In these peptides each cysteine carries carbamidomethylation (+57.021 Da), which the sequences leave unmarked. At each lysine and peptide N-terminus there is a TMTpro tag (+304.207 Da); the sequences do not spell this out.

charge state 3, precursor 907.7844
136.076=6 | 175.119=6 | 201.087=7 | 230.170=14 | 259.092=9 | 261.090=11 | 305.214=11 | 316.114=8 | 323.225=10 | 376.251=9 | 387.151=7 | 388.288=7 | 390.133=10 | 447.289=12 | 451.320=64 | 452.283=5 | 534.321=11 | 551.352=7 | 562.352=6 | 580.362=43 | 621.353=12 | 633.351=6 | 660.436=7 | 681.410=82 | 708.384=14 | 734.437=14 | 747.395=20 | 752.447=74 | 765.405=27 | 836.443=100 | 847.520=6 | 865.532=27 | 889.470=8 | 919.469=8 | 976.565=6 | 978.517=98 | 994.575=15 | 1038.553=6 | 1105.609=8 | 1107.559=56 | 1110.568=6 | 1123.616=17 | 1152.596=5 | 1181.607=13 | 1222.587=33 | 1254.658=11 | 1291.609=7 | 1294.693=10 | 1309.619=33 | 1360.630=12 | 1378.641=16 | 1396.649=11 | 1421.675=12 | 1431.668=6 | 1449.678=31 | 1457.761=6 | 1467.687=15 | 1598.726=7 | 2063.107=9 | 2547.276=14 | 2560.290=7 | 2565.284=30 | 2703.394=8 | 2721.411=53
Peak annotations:
  201.087 int AE
  259.092 int EE
  261.090 int ME
  305.214 tag ion
  316.114 int AED
  376.251 b1
  387.151 int AAED
  390.133 int MEE
  447.289 b2
  451.320 y1
  534.321 b3
  562.352 y2-H2O
  580.362 y2
  621.353 b4
  681.410 y3
  708.384 b5
  734.437 y4-H2O
  747.395 b6-H2O
  752.447 y4
  765.405 b6
  836.443 b7
  847.520 y5-H2O
  865.532 y5
  889.470 b8-H2O
  976.565 y6-H2O
  978.517 b9
  994.575 y6
  1105.609 y7-H2O
  1107.559 b10
  1123.616 y7
  1222.587 b11
  1254.658 y8
  1291.609 b12-H2O
  1309.619 b12
  1378.641 b13-H2O
  1396.649 b13
  1449.678 b14-H2O
  1467.687 b14
  1598.726 b15
Peptide call: AASSSGAAAEDSSAMEELATEK [99%]
Modifications: only the fixed ones | Theoretical neutral mass: 2720.3308 Da | Source protein: Sodium/hydrogen exchanger (Slc9a7, A0ABK0LXD6) | Species: Rattus norvegicus | Residues whose order the peaks leave open: none

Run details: Species sampled: Rattus norvegicus. Conditions of this sample: material: hippocampus; time: young adult (8 weeks old at start); tmt mix: ethanol gavage and water gavage rats; fraction: 9. The protein sample was treated with trypsin for digestion. The instrument was Q Exactive HF.